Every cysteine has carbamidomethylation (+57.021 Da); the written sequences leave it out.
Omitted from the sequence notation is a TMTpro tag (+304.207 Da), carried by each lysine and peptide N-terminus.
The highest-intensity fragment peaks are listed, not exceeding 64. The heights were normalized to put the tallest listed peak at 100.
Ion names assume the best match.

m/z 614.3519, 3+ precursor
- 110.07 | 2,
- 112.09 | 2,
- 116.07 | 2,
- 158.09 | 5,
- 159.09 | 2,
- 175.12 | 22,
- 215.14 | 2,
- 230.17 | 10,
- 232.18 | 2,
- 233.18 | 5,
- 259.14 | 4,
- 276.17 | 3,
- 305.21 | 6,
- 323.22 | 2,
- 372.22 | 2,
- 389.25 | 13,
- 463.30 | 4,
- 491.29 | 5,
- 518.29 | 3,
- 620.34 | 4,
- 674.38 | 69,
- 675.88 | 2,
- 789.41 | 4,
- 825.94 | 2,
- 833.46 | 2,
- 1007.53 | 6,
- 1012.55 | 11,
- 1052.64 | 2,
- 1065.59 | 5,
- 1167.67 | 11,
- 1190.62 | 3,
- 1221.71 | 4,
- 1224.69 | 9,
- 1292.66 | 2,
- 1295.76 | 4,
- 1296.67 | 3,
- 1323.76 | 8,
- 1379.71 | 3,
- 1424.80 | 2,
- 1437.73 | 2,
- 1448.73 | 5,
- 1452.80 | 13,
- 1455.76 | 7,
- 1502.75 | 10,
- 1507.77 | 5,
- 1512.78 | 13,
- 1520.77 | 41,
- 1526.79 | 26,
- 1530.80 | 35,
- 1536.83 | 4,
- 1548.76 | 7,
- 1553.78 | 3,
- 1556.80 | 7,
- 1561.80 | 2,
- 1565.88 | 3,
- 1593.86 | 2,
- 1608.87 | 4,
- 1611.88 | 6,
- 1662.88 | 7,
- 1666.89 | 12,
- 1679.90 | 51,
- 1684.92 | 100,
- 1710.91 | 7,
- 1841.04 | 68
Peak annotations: 175.12 is y1 +R | 276.17 is y2 +T | 389.25 is y3 +L | 518.29 is y4 +E | 674.38 is y6 +GV | 789.41 is y7 +D | 1221.71 is y8 +K | 675.88 is y9^2 +E | 491.29 is b1 +W | 620.34 is b2 +E | 1052.64 is b3 +K | 1167.67 is b4 +D | 1224.69 is b5 +G | 1323.76 is b6 +V | 1452.80 is b7 +E | 1565.88 is b8 +L | 158.09 is y1-NH3 | 259.14 is y2-NH3 | 372.22 is y3-NH3 | 463.30 is a1 | 1295.76 is a6 | 1424.80 is a7 | 1841.04 is parent | 112.09 is Imm-R-NH3 | 159.09 is Imm-W | 305.21 is whole tag
Peptide: WEKDGVELTR (prob. 99%)
Mods: only the fixed ones
Elemental formula: C70[13C]14H135N17[15N]4O24
Theoretical neutral mass: 1840.0340 Da
Precursor error: -0.1 ppm
Bond coverage: 9 of 9
Organism: Python bivittatus
Observed mass: 1840.034 Da
Residues whose order the peaks leave open: none

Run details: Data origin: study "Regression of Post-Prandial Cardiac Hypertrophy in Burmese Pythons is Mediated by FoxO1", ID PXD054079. The analysed material came from Python bivittatus. The sample: material: heart ventricle tissue; mixed: pooled feeding timepoints (TMT multiplex). The proteins were cleaved with trypsin. Instrument = Q Exactive HF-X. Multiply charged fragments may be listed at their singly charged m/z, since the data were charge-deconvoluted.